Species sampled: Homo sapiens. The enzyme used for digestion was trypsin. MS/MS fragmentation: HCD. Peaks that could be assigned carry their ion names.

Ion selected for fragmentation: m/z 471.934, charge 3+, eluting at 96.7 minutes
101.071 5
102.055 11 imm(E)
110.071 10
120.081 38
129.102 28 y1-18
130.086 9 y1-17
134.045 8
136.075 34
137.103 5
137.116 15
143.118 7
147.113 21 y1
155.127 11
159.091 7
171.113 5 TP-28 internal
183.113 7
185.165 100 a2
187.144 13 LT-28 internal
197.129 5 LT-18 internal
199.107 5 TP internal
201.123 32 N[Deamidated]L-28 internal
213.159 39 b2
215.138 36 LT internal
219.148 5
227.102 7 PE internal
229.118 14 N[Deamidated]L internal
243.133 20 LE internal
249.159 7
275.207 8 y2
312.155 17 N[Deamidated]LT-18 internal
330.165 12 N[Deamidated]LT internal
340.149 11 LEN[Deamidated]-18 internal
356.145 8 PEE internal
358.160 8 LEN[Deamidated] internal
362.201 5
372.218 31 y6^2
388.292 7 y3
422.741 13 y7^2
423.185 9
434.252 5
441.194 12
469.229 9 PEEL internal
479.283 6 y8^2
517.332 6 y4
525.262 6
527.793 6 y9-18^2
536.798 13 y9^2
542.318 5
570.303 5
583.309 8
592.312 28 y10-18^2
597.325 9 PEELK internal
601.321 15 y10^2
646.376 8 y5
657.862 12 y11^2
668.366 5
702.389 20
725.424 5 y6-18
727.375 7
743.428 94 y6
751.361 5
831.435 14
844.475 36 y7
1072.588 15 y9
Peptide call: VLEN[Deamidated]LTPEELKK
Assignment confidence: 99%
PTMs: deamidation on N4
Elemental formula: C63H108N14O22
Bond coverage: 11 of 11
Observed mass: 1412.780 Da